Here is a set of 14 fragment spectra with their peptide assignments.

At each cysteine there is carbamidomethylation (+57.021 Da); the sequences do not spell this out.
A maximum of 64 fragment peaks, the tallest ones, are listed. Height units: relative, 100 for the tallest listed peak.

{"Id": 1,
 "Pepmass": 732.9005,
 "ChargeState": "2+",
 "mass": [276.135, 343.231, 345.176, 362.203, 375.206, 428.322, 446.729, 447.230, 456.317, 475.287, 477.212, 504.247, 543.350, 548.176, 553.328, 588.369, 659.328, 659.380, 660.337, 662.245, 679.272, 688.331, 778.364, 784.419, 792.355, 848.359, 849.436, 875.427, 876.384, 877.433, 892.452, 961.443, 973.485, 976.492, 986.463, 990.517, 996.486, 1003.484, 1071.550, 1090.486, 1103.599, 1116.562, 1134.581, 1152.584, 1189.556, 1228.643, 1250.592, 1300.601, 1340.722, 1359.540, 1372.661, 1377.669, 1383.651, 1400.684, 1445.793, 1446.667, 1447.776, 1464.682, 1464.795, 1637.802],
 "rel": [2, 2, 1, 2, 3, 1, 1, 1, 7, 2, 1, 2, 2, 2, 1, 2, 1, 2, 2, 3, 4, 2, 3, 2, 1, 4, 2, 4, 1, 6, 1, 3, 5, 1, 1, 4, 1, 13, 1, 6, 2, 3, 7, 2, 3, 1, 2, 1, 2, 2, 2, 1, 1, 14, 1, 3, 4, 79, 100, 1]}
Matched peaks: 362.203 -> y3+ +QSK; 475.287 -> y4+ +L; 588.369 -> y5+ +L; 778.364 -> b6+; 877.433 -> b7+ +V; 990.517 -> b8+ +L; 1103.599 -> b9+ +L; 345.176 -> y3-NH3+; 973.485 -> b8-NH3+; 849.436 -> a7+; 1464.795 -> parent+
Sequences that fit:
1. RAYQCVVLLQSK, 0.90
Calculated mass: 1463.7919 Da
Protein: Arginine--tRNA ligase, cytoplasmic (Rars1, Q9D0I9)
Observed mass: 1463.786 Da

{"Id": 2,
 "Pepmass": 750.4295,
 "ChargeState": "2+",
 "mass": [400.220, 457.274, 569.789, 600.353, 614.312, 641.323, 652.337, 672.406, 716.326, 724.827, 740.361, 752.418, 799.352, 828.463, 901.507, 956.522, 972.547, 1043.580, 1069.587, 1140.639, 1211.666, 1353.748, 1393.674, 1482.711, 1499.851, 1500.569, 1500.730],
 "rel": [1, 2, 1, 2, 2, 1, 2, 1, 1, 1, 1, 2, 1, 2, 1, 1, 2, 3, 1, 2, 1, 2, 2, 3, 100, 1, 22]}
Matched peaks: 672.406 -> y8+; 901.507 -> y10+ +QT; 972.547 -> y11+ +A; 1043.580 -> y12+ +A; 457.274 -> b5+; 828.463 -> b9+; 956.522 -> b11+ +AG; 1069.587 -> b12+ +I; 1140.639 -> b13+ +A; 1211.666 -> b14+ +A; 1353.748 -> b16+ +AA; 1499.851 -> parent+
Sequences that fit:
1. KGTGIAAQTAGIAAAAK, 0.90
Calculated mass: 1498.8467 Da
Protein: Small ribosomal subunit protein uS11m (Mrps11, Q9DCA2)
Observed mass: 1498.844 Da

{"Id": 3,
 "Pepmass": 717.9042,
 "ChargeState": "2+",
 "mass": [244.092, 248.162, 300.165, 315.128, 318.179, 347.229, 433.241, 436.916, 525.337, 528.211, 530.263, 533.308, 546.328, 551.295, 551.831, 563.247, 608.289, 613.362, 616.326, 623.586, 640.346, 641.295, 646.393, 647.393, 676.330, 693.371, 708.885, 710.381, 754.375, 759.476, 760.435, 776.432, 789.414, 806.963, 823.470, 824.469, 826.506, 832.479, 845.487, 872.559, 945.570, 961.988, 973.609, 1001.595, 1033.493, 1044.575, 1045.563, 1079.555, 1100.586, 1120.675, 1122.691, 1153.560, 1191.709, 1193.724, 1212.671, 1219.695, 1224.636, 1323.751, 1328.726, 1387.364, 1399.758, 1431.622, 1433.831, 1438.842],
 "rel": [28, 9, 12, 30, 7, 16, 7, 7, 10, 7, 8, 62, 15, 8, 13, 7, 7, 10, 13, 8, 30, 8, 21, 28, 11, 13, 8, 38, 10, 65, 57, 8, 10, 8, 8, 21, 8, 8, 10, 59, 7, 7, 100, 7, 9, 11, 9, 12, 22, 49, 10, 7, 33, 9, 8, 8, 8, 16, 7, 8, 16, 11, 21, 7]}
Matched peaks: 248.162 -> y2+ +TK; 347.229 -> y3+ +V; 533.308 -> y4+ +W; 646.393 -> y5+ +L; 759.476 -> y6+ +L; 872.559 -> y7+ +L; 973.609 -> y8+ +T; 1120.675 -> y9+ +F; 1191.709 -> y10+ +A; 244.092 -> b2+ +DQ; 315.128 -> b3+ +A; 563.247 -> b5+ +FT; 676.330 -> b6+ +L; 789.414 -> b7+ +L; 551.831 -> y9-H2O++; 433.241 -> int AFTL
Sequences that fit:
1. DQAFTLLLWVTK, 0.99
Calculated mass: 1433.7919 Da
Protein: MMS19 nucleotide excision repair protein homolog (Mms19, Q9D071)
Observed mass: 1433.794 Da

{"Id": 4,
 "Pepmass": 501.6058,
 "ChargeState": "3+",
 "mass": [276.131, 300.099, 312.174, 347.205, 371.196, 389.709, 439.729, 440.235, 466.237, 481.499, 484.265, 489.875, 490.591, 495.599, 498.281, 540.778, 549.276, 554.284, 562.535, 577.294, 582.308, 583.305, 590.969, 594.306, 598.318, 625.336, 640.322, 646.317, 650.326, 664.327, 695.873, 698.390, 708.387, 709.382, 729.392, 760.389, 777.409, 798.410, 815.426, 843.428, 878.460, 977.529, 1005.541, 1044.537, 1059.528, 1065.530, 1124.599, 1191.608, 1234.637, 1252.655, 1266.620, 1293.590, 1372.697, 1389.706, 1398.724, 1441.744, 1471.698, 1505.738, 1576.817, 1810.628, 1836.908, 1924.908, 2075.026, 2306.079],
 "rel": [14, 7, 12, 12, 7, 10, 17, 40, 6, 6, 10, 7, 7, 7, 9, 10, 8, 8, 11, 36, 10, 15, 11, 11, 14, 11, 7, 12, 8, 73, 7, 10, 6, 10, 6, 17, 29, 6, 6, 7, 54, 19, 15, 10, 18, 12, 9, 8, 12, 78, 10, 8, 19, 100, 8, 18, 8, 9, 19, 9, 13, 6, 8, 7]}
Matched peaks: 312.174 -> y2+ +HR; 440.235 -> y3+ +Q; 577.294 -> y4+ +H; 664.327 -> y5+ +S; 777.409 -> y6+ +L; 878.460 -> y7+ +T; 439.729 -> y7++; 977.529 -> y8+ +V; 1124.599 -> y9+ +F; 598.318 -> y10++ +A; 1252.655 -> y11+ +G; 1389.706 -> y12+ +H; 625.336 -> b6+; 1191.608 -> b11+; 646.317 -> y5-H2O+; 760.389 -> y6-NH3+; 554.284 -> y9-NH3++; 1234.637 -> y11-H2O+; 1372.697 -> y12-NH3+; 708.387 -> b7-H2O+; 495.599 -> parent-H2O+++; 276.131 -> int GAF; 466.237 -> int LSHQ
Sequences that fit:
1. IHGAFVTLSHQHR, 0.99
Calculated mass: 1501.7902 Da
Protein: Proline rich 14-like (Prr14l, E9Q7C4)
Observed mass: 1501.796 Da

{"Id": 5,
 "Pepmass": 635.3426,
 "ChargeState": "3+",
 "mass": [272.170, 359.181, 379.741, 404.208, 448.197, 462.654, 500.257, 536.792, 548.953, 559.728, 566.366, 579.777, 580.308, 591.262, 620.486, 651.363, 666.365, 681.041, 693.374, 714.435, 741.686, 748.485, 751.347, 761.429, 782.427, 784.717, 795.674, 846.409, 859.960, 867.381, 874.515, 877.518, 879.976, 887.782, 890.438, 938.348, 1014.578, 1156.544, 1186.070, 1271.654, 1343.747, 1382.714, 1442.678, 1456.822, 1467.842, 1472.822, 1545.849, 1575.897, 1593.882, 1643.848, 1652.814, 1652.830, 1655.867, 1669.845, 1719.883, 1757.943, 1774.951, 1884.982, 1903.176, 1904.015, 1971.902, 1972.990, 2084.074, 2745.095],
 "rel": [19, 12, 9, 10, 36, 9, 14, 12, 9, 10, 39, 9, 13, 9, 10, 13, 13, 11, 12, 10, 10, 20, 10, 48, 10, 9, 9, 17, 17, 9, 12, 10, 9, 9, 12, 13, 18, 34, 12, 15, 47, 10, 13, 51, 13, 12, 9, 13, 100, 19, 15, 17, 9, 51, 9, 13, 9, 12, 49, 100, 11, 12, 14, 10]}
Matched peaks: 272.170 -> y2+ +PR; 748.485 -> y6+; 877.518 -> y7+ +E; 1014.578 -> y8+ +H; 1343.747 -> y11+ +SLE; 1456.822 -> y12+ +I; 1593.882 -> y13+ +H; 448.197 -> b3+ +FYH; 890.438 -> b7+; 1156.544 -> b9+ +HE; 1382.714 -> b11+ +IL; 1575.897 -> y13-H2O+; 1904.015 -> parent+
Sequences that fit:
1. FYHISLEHEILLHPR, 0.99
Calculated mass: 1903.0105 Da
Protein: DNA-directed RNA polymerase II subunit RPB7 (Polr2g, P62488)
Observed mass: 1903.006 Da

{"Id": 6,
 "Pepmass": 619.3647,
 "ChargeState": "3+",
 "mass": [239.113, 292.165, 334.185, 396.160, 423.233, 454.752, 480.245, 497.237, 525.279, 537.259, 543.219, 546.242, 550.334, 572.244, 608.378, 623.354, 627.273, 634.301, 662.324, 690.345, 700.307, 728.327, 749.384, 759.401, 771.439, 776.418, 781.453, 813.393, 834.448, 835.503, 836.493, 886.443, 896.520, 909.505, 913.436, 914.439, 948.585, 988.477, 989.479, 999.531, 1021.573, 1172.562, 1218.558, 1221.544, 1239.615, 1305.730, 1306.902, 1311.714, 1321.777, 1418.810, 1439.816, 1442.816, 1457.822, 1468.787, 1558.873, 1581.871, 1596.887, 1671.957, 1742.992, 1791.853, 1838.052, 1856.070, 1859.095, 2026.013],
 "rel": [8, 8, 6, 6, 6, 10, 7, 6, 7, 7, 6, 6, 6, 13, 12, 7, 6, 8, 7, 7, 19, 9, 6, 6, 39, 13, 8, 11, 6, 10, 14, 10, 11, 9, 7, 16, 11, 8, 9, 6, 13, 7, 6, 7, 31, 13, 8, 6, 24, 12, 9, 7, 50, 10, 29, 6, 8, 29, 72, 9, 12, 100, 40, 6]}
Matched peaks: 608.378 -> y5+; 771.439 -> y6+ +Y; 454.752 -> y7++ +H; 1021.573 -> y8+ +L; 1457.822 -> y12+; 1558.873 -> y13+ +T; 1671.957 -> y14+ +L; 1742.992 -> y15+ +A; 623.354 -> b6+; 835.503 -> b8+ +LV; 948.585 -> b9+ +L; 1305.730 -> b12+ +HYG; 1418.810 -> b13+ +L; 1581.871 -> b14+ +Y; 1439.816 -> y12-H2O+; 1856.070 -> parent+; 423.233 -> int ALTH; 497.237 -> int YGLY
Sequences that fit:
1. LALTHSLVLHYGLYKK, 0.99
Calculated mass: 1855.0720 Da
Protein: Histone deacetylase 3 (Hdac3, O88895)
Observed mass: 1855.072 Da

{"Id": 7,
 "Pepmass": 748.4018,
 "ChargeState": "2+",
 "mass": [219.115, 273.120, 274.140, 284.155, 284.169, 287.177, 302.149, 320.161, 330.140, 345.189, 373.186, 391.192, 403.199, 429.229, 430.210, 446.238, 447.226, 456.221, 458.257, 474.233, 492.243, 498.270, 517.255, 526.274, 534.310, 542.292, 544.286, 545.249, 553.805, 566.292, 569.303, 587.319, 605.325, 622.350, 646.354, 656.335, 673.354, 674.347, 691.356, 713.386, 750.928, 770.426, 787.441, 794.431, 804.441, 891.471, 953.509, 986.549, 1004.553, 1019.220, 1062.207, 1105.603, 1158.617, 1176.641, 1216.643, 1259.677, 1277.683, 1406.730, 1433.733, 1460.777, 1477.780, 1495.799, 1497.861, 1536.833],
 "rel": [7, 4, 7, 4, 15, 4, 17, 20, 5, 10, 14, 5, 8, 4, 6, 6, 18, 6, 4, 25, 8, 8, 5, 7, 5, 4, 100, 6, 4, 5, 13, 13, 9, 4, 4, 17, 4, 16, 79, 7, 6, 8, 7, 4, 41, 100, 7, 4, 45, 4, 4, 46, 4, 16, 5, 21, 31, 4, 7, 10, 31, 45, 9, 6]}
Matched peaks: 284.169 -> y2+ +HK; 544.286 -> y4+ +PY; 691.356 -> y5+ +F; 804.441 -> y6+ +L; 891.471 -> y7+ +S; 446.238 -> y7++; 1004.553 -> y8+ +L; 1105.603 -> y9+ +T; 1176.641 -> y10+ +A; 1277.683 -> y11+ +T; 219.115 -> b2+ +AF; 320.161 -> b3+ +T; 391.192 -> b4+ +A; 492.243 -> b5+ +T; 605.325 -> b6+ +L; 430.210 -> y3-NH3+; 526.274 -> y4-H2O+; 986.549 -> y8-H2O+; 1158.617 -> y10-H2O+; 1259.677 -> y11-H2O+; 1406.730 -> y12-H2O+; 302.149 -> b3-H2O+; 373.186 -> b4-H2O+; 474.233 -> b5-H2O+; 587.319 -> b6-H2O+; 674.347 -> b7-H2O+; 787.441 -> b8-H2O+; 1495.799 -> parent+; 274.140 -> int TAT; 545.249 -> int FPYH
Sequences that fit:
1. AFTATLSLFPYHK, 0.99
Calculated mass: 1494.7871 Da
Protein: Nardilysin (Nrdc, Q8BHG1)
Observed mass: 1494.789 Da

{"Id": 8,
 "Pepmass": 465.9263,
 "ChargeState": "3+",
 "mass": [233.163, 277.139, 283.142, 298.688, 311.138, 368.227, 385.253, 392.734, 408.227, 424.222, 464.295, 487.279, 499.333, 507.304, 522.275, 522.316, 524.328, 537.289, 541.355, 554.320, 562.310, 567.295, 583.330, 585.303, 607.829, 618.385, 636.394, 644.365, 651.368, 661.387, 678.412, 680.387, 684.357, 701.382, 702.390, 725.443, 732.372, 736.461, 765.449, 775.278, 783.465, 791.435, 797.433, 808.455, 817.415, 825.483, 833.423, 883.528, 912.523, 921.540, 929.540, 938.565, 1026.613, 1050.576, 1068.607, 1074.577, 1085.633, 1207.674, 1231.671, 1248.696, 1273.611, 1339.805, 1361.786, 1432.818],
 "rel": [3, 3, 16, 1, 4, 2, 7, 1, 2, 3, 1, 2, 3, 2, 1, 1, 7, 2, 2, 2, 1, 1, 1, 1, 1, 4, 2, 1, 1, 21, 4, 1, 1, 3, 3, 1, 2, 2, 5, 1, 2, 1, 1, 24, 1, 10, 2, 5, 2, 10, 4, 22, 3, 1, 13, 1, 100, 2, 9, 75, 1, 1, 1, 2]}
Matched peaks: 385.253 -> y3+ +PLR; 541.355 -> y4+ +R; 678.412 -> y5+ +H; 825.483 -> y6+ +F; 938.565 -> y7+ +L; 1085.633 -> y8+ +F; 1248.696 -> y9+ +Y; 311.138 -> b2+ +FY; 368.227 -> y3-NH3+; 524.328 -> y4-NH3+; 661.387 -> y5-NH3+; 808.455 -> y6-NH3+; 921.540 -> y7-NH3+; 1068.607 -> y8-NH3+; 1231.671 -> y9-NH3+; 283.142 -> a2+; 408.227 -> int FLF; 424.222 -> int YFL; 554.320 -> int LFHR
Sequences that fit:
1. FYFLFHRPLR, 0.99
Calculated mass: 1394.7612 Da
Protein: Transmembrane protein 39A (Tmem39a, Q9CYC3)
Observed mass: 1394.757 Da

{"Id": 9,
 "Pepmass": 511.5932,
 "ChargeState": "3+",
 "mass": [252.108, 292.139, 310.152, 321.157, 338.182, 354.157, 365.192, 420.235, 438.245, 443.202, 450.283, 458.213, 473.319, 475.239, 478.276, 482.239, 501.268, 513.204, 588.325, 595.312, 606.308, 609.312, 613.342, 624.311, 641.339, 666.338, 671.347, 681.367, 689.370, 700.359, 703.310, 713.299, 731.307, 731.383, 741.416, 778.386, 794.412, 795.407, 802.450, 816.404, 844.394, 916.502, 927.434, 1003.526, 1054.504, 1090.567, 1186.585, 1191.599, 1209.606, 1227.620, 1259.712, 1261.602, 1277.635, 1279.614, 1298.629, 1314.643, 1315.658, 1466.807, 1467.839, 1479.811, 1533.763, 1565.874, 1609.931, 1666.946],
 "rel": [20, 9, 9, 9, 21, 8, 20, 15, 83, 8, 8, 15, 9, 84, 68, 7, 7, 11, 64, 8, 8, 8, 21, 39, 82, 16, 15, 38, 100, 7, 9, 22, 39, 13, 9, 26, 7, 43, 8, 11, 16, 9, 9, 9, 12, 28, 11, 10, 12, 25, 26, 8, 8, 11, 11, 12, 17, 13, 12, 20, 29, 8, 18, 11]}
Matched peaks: 338.182 -> y2+ +YR; 475.239 -> y3+ +H; 588.325 -> y4+ +L; 689.370 -> y5+ +T; 802.450 -> y6+ +L; 916.502 -> y7+ +N; 1003.526 -> y8+ +S; 1090.567 -> y9+ +S; 1227.620 -> y10+ +H; 1314.643 -> y11+ +S; 443.202 -> b4+; 731.307 -> b7+ +SSN; 844.394 -> b8+ +L; 321.157 -> y2-NH3+; 458.213 -> y3-NH3+; 1209.606 -> y10-H2O+; 713.299 -> b7-H2O+; 927.434 -> b9-H2O+; 703.310 -> a7+
Sequences that fit:
1. AFSHSSNLTLHYR, 0.99
Calculated mass: 1531.7532 Da
Protein: Zinc finger and SCAN domain-containing protein 21 (Zscan21, Q07231)
Observed mass: 1531.758 Da

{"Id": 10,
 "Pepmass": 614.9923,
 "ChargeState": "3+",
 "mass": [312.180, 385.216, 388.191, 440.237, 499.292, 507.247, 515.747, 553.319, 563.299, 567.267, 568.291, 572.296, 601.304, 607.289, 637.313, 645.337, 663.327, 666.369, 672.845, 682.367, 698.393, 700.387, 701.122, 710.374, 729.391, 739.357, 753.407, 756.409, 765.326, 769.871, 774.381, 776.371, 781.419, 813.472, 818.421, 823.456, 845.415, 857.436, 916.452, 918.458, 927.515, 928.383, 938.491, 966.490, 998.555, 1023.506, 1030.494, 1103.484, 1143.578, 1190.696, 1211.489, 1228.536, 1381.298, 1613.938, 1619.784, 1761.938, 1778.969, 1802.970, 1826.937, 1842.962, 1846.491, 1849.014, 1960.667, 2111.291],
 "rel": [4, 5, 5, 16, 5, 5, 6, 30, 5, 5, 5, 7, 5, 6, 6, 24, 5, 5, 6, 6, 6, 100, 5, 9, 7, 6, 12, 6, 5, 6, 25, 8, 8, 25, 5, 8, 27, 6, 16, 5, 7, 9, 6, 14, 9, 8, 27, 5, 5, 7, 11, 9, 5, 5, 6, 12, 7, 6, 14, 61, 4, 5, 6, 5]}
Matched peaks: 312.180 -> y2+ +HR; 440.237 -> y3+ +Q; 553.319 -> y4+ +L; 700.387 -> y5+ +F; 813.472 -> y6+ +I; 927.515 -> y7+ +N; 998.555 -> y8+ +A; 385.216 -> b3+ +LRD; 645.337 -> b5+ +LM(+15.99); 774.381 -> b6+ +E; 845.415 -> b7+ +A; 916.452 -> b8+ +A; 1030.494 -> b9+ +N; 515.747 -> b9++; 1143.578 -> b10+ +I; 572.296 -> b10++; 781.419 -> b7-CH4SO+; 637.313 -> b11-NH3++; 1842.962 -> parent+
Sequences that fit:
1. LRDLM(+15.99)EAANIFLQHR, 0.99
Calculated mass: 1841.9570 Da
Protein: Midasin (Mdn1, A2ANY6)
Observed mass: 1841.955 Da

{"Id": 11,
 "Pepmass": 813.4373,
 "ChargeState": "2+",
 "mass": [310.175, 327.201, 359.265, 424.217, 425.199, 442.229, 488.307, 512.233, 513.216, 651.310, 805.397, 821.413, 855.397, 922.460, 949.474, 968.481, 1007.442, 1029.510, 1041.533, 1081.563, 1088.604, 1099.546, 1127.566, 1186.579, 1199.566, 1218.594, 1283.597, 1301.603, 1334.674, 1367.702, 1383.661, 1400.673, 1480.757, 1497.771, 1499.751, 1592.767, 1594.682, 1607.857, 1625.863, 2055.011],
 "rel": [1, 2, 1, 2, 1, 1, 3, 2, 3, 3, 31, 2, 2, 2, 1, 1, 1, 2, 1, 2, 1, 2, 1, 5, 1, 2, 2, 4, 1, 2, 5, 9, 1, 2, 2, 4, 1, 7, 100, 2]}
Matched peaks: 310.175 -> y2+ +YK; 855.397 -> y8+; 968.481 -> y9+ +L; 1081.563 -> y10+ +I; 1497.771 -> y14+; 1625.863 -> parent+
Sequences that fit:
1. KPFTAILYGNGPGYK, 0.90
Calculated mass: 1624.8613 Da
Observed mass: 1624.860 Da

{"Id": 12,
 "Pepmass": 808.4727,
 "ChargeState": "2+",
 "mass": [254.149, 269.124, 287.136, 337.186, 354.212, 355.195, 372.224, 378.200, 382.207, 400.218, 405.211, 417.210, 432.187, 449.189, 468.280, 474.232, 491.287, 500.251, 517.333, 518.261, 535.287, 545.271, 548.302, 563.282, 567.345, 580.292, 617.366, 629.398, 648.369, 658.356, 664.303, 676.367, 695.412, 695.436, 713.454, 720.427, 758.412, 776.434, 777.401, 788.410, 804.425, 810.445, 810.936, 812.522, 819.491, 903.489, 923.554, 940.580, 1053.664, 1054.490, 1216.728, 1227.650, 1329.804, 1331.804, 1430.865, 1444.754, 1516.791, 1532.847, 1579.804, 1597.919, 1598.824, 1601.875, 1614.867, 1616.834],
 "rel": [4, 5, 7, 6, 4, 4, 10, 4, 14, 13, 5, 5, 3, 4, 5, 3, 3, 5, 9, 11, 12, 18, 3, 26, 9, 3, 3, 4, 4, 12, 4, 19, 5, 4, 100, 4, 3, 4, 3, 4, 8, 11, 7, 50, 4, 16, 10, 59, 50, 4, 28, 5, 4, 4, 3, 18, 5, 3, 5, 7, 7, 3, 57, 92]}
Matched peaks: 517.333 -> y5+; 713.454 -> y7+ +PV; 812.522 -> y8+ +V; 940.580 -> y9+ +Q; 1053.664 -> y10+ +I; 1216.728 -> y11+ +Y; 1329.804 -> y12+ +L; 1430.865 -> y13+ +T; 287.136 -> b4+; 400.218 -> b5+ +L; 563.282 -> b6+ +Y; 676.367 -> b7+ +I; 804.425 -> b8+ +Q; 903.489 -> b9+ +V; 923.554 -> y9-NH3+; 269.124 -> b4-H2O+; 382.207 -> b5-H2O+; 545.271 -> b6-H2O+; 658.356 -> b7-H2O+; 372.224 -> a5+; 535.287 -> a6+; 648.369 -> a7+; 776.434 -> a8+; 254.149 -> int PVG; 355.195 -> int PVGT; 378.200 -> int TLY; 405.211 -> int YIQ; 468.280 -> int PVGTL; 491.287 -> int TLYI; 567.345 -> int PVGTLV
Sequences that fit:
1. GGATLYIQVPVGTLVK, 0.99
Calculated mass: 1614.9345 Da
Protein: Mitochondrial ribosome-associated GTPase 2 (Mtg2, A2AFK4)
Observed mass: 1614.931 Da

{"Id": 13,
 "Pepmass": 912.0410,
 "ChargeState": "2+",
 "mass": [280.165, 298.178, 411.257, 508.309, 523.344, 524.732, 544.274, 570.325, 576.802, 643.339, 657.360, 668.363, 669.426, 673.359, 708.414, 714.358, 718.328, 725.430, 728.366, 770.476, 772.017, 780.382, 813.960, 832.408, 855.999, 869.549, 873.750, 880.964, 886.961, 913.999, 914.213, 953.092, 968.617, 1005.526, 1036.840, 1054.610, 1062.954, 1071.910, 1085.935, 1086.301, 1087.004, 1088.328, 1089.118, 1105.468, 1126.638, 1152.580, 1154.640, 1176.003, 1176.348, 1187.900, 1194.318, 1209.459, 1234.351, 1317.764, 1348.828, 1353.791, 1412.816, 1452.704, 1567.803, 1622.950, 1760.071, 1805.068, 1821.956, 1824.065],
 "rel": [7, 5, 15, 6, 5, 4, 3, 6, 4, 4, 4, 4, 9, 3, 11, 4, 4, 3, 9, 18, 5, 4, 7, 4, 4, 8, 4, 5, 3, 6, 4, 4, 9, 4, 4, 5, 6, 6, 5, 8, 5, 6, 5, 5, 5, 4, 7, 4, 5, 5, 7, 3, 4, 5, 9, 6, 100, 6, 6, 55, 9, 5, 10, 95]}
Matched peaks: 669.426 -> y6+; 770.476 -> y7+ +T; 869.549 -> y8+ +V; 968.617 -> y9+ +V; 1412.816 -> y13+; 1622.950 -> y15+ +PL; 298.178 -> b3+ +LSP; 411.257 -> b4+ +L; 508.309 -> b5+ +P; 1154.640 -> b11+; 280.165 -> b3-H2O+; 544.274 -> int PSLM(+15.99)V
Sequences that fit:
1. LSPLPSLM(+15.99)VVTPLAQIK, 0.99
Calculated mass: 1822.0638 Da
Protein: BCAS3 microtubule associated cell migration factor (Bcas3, Q8CCN5)
Observed mass: 1822.067 Da

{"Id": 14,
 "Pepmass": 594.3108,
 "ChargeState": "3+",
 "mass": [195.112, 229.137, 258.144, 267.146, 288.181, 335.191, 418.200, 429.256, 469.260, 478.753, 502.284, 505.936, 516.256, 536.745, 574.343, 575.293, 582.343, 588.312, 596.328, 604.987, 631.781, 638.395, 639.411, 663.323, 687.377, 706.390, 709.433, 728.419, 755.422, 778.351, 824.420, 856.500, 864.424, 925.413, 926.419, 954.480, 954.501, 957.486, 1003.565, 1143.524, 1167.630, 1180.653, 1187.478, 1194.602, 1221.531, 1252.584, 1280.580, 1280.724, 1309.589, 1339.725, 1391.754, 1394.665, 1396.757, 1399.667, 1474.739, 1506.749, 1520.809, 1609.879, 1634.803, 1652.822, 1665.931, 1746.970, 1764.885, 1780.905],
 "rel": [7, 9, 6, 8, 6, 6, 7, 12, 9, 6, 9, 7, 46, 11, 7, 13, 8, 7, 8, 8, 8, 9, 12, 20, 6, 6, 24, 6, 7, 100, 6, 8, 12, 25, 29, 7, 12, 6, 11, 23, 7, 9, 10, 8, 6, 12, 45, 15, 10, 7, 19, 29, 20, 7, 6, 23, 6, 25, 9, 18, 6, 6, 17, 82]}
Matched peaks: 638.395 -> y5+; 709.433 -> y6+ +A; 856.500 -> y7+ +F; 1003.565 -> y8+ +F; 502.284 -> y8++; 516.256 -> b4+; 663.323 -> b5+ +F; 778.351 -> b6+ +D; 925.413 -> b7+ +F; 536.745 -> b8++ +F; 1143.524 -> b9+ +A; 1280.580 -> b10+ +H; 1506.749 -> b12+ +LL; 1634.803 -> b13+ +Q; 258.144 -> y2-NH3+; 631.781 -> b10-H2O++; 1252.584 -> a10+; 1780.905 -> parent+; 926.419 -> b7+ iso1
Sequences that fit:
1. RPFDFDFFAHLLQK, 0.99
Calculated mass: 1779.9097 Da
Protein: Transcription factor TFIIIB component B'' homolog (Bdp1, Q571C7)
Observed mass: 1779.911 Da

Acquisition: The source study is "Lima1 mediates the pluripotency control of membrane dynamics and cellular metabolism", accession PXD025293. Origin (species): Mus musculus. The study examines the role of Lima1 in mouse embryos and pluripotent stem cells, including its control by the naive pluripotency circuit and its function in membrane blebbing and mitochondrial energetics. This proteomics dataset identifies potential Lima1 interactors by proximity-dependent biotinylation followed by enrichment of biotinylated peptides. The digest was prepared with trypsin. The instrument used was timsTOF Pro. Fragment peaks have been charge-reduced to 1+ wherever their charge could be determined.